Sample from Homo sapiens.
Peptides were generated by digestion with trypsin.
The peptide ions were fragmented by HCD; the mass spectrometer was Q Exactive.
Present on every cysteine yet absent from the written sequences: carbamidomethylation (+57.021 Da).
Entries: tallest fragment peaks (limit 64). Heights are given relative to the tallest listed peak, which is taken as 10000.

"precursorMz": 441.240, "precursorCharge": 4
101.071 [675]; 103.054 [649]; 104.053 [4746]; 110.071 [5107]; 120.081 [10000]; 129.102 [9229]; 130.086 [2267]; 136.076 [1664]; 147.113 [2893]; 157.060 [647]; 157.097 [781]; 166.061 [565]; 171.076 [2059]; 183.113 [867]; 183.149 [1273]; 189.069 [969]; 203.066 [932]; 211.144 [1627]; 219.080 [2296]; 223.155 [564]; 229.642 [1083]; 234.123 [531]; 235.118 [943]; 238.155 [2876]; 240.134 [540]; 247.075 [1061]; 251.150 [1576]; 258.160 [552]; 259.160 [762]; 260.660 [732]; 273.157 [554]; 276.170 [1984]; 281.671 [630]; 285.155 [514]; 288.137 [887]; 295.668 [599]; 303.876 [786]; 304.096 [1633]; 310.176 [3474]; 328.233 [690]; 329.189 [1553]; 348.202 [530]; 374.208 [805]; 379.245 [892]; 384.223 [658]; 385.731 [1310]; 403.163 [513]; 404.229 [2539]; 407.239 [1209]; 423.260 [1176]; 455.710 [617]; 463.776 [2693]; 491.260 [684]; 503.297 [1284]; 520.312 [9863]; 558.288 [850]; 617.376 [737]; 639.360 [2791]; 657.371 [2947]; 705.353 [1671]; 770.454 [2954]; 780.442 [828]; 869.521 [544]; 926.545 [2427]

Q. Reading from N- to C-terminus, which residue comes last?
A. Lysine [K].

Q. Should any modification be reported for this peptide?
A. Negative.

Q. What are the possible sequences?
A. FKQVSDMGVIHPLYK (99%)

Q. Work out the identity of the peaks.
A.
101.071	imm. Q
104.053	imm. M
110.071	imm. H
120.081	imm. F
129.102	y1-H2O
130.086	y1-NH3
136.076	imm. Y
147.113	y1
157.097	int. GV
183.149	int. PL-CO
189.069	int. MG
203.066	int. SD
211.144	int. PL
219.080	int. DM-CO
223.155	int. IH-CO
235.118	int. HP
247.075	int. DM
251.150	int. IH
258.160	b2-H2O
260.660	y4 2+
276.170	b2
288.137	int. MGV
295.668	b5 2+
304.096	int. DMG
310.176	y2
329.189	y5 2+
348.202	int. IHP
374.208	int. PLY
385.731	y6 2+
403.163	int. DMGV
404.229	b3
407.239	int. GVIH
423.260	y3
463.776	y8 2+
503.297	b4
520.312	y4
657.371	y5
705.353	b6
770.454	y6
869.521	y7
926.545	y8